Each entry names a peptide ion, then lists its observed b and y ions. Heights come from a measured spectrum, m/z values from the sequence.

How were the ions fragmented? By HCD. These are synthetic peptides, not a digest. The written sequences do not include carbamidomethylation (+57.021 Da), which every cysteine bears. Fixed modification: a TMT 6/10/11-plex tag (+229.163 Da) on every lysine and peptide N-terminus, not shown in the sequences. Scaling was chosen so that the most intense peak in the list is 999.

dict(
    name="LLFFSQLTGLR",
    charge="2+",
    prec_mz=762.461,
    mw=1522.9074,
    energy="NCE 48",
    productMz=[343.254, 456.338, 603.407, 175.119, 750.475, 345.224, 837.507, 446.272, 774.447, 559.356, 921.515, 965.566, 288.203, 1068.584, 1181.668, 687.415, 1349.803],
    RelativeIntensity=[999, 749, 649, 609, 220, 110, 100, 90, 60, 50, 50, 50, 40, 40, 40, 30, 10],
    ion=["b1", "b2", "b3", "y1", "b4", "y3", "b5", "y4", "y7", "y5", "y8", "b6", "y2", "y9", "y10", "y6", "b10"]
)

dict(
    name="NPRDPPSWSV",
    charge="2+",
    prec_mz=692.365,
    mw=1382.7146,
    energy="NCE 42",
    productMz=[344.213, 712.394, 672.335, 205.118, 497.269, 597.367, 575.282, 1040.516, 118.086, 993.531, 453.753, 590.309, 405.227, 391.198, 633.825],
    RelativeIntensity=[999, 851, 797, 283, 189, 189, 175, 175, 135, 135, 122, 122, 95, 54, 54],
    ion=["b1", "b4", "y6", "y2", "b7 2+", "b3", "y5", "y9", "y1", "b7", "b6 2+", "b8 2+", "b5 2+", "y3", "b9 2+"]
)

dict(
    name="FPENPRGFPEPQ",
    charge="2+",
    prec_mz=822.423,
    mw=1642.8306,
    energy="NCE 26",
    productMz=[377.239, 700.862, 1267.607, 244.129, 603.334, 717.377, 470.225, 749.388, 1041.511, 927.468, 636.340, 634.307, 587.814, 485.769, 1174.621, 970.531, 1271.673, 1400.716],
    RelativeIntensity=[999, 949, 440, 390, 140, 100, 90, 90, 90, 80, 70, 60, 50, 40, 40, 30, 30, 30],
    ion=["b1", "b10 2+", "y11", "y2", "b3", "b4", "y4", "b11 2+", "y9", "y8", "b9 2+", "y11 2+", "b8 2+", "b6 2+", "b8", "b6", "b9", "b10"]
)

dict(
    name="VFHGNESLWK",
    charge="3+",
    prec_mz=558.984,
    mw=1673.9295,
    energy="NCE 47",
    productMz=[476.307, 329.239, 376.276, 307.187, 562.355, 335.697, 392.719, 613.366, 670.387, 675.439, 457.240, 762.471, 784.430, 500.756],
    RelativeIntensity=[999, 589, 400, 360, 340, 200, 170, 90, 50, 50, 40, 40, 20, 10],
    ion=["b2", "b1", "y1", "b3 2+", "y2", "b4 2+", "b5 2+", "b3", "b4", "y3", "b6 2+", "y4", "b5", "b7 2+"]
)

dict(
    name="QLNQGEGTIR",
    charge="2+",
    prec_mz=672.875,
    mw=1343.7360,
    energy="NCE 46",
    productMz=[358.229, 175.119, 446.272, 585.356, 471.313, 713.414, 770.436, 288.203, 632.336, 987.522, 874.438, 899.478, 956.500, 760.395, 389.251, 575.315, 1057.548],
    RelativeIntensity=[999, 929, 460, 390, 360, 180, 160, 140, 120, 120, 110, 110, 100, 70, 40, 40, 30],
    ion=["b1", "y1", "y4", "b3", "b2", "b4", "b5", "y2", "y6", "y9", "y8", "b6", "b7", "y7", "y3", "y5", "b8"]
)

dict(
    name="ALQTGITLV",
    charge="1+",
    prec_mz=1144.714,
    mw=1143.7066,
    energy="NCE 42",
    productMz=[301.207, 414.291, 542.350, 700.419, 643.398, 813.503, 914.551],
    RelativeIntensity=[999, 549, 420, 270, 180, 50, 10],
    ion=["b1", "b2", "b3", "b5", "b4", "b6", "b7"]
)

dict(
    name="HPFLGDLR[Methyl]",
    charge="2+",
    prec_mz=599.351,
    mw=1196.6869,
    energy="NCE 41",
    productMz=[302.219, 367.229, 189.135, 831.472, 896.483, 611.350, 448.745, 474.267, 587.351, 734.420, 416.240, 417.246, 464.282],
    RelativeIntensity=[999, 420, 300, 170, 50, 40, 20, 20, 20, 20, 10, 10, 10],
    ion=["y2", "b1", "y1", "y7", "b6", "b3", "b6 2+", "y4", "y5", "y6", "y7 2+", "y3", "b2"]
)

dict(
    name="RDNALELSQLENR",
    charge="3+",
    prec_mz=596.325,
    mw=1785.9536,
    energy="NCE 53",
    productMz=[251.153, 308.174, 175.119, 289.162, 464.756, 343.693, 615.341, 400.235, 193.639, 746.379, 686.378, 418.204, 501.298, 531.289, 928.505, 521.298, 799.462, 266.148, 859.463, 564.814, 430.235, 988.506],
    RelativeIntensity=[999, 699, 649, 619, 480, 290, 250, 210, 190, 160, 140, 130, 130, 130, 100, 70, 70, 50, 50, 30, 20, 20],
    ion=["b2 2+", "b3 2+", "y1", "y2", "b6 2+", "b4 2+", "b3", "b5 2+", "b1 2+", "y6", "b4", "y3", "b2", "y4", "b6", "b7 2+", "b5", "y4 2+", "y7", "b8 2+", "y7 2+", "y8"]
)

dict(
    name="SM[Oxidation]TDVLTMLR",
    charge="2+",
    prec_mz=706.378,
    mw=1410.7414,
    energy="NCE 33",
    productMz=[175.119, 732.444, 680.312, 847.471, 317.202, 892.465, 993.512, 948.518, 288.203, 419.243, 1124.553, 633.375, 1237.637],
    RelativeIntensity=[999, 969, 410, 370, 200, 130, 130, 110, 90, 90, 90, 80, 70],
    ion=["y1", "y6", "b4", "y7", "b1", "b6", "b7", "y8", "y2", "y3", "b8", "y5", "b9"]
)

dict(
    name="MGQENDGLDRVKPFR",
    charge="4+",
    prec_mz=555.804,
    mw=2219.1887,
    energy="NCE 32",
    productMz=[439.605, 904.403, 344.561, 682.700, 515.961, 546.291, 175.119, 675.333, 658.904, 361.211, 601.662, 716.417, 418.232, 419.240, 438.287, 601.326, 620.669, 773.439, 388.753, 558.976, 837.960, 930.500, 961.425, 1189.536],
    RelativeIntensity=[999, 210, 170, 130, 110, 100, 80, 80, 60, 50, 40, 40, 30, 30, 30, 30, 30, 30, 20, 20, 20, 20, 20, 20],
    ion=["y9 3+", "b6", "y6 3+", "b14 3+", "y11 3+", "b3", "y1", "b4", "y9 2+", "b1", "y13 3+", "y10 2+", "b2", "y3", "y5 2+", "b12 3+", "y14 3+", "y11 2+", "y4 2+", "y12 3+", "y12 2+", "y14 2+", "b7", "b9"]
)

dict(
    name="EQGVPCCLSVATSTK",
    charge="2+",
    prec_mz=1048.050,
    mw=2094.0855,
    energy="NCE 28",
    productMz=[643.361, 1452.739, 544.293, 736.440, 359.213, 376.276, 487.271, 564.355, 665.403, 922.541, 726.873, 477.323, 835.509, 868.947, 1035.625, 1173.559, 1359.660, 900.445, 1060.475, 1195.655, 1430.697, 1260.591, 1531.745, 1608.829],
    RelativeIntensity=[999, 290, 150, 140, 110, 110, 110, 100, 100, 90, 60, 50, 50, 30, 30, 30, 30, 20, 20, 20, 20, 10, 10, 10],
    ion=["b4", "y11", "b3", "y5", "b1", "y1", "b2", "y3", "y4", "y7", "y11 2+", "y2", "y6", "y14 2+", "y8", "b8", "b10", "b6", "b7", "y9", "b11", "b9", "b12", "y13"]
)

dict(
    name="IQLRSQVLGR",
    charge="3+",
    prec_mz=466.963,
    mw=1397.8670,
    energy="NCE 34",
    productMz=[471.313, 478.298, 527.832, 584.374, 612.885, 175.119, 659.383, 444.293, 345.224, 528.817, 370.753, 343.254, 232.140, 572.352, 464.788, 414.269, 408.246, 330.195, 827.530, 955.589],
    RelativeIntensity=[999, 959, 919, 889, 839, 769, 749, 669, 659, 500, 480, 380, 310, 280, 210, 130, 70, 30, 20, 20],
    ion=["b2", "b6 2+", "b7 2+", "b8 2+", "b9 2+", "y1", "y6", "y4", "y3", "y9 2+", "b4 2+", "b1", "y2", "y5", "y8 2+", "b5 2+", "y7 2+", "y6 2+", "b5", "b6"]
)